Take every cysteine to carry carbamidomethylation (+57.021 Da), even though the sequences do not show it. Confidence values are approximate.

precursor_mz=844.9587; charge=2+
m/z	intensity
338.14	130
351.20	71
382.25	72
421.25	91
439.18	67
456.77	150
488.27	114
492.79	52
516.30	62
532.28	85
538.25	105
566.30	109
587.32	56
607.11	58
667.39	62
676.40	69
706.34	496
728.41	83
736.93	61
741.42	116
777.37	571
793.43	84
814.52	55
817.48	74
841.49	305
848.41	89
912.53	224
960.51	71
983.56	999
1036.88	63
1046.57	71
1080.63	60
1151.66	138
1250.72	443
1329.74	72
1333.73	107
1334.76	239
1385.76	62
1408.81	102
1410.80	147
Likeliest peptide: RLDFPVLAAPAVTFGD, very high
PTMs: none; Chemical formula: C79H121N19O22; Calculated mass: 1687.8934 Da; Precursor error: +5.6 ppm; Intensity explained: 73%; Backbone bonds with an ion: 9 of 15; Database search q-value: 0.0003; Protein match: RagB/SusD domain protein (Fjoh_0404, A5FMX2); Location: 430-445; Protein's organism: Flavobacterium johnsoniae; Measured neutral mass: 1687.903 Da; Specificity: one end was not made by the enzyme
Peaks accounted for:
983.56,b9
777.37,y8
706.34,y7
1250.72,b12
841.49,b7
1334.76,b13-17
912.53,b8
456.77,b8(2+)
1151.66,b11
338.14,y3
741.42,b14-17(2+)
538.25,y5
848.41,y9
532.28,b4
728.41,b6
676.40,b13(2+)
439.18,y4
667.39,b13-18(2+)
1080.63,b10

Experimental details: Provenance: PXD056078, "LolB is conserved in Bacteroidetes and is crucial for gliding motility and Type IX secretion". Sample source (organism): Flavobacterium johnsoniae. The proteins underwent trypsin digestion. The mass spectrometer was timsTOF Pro.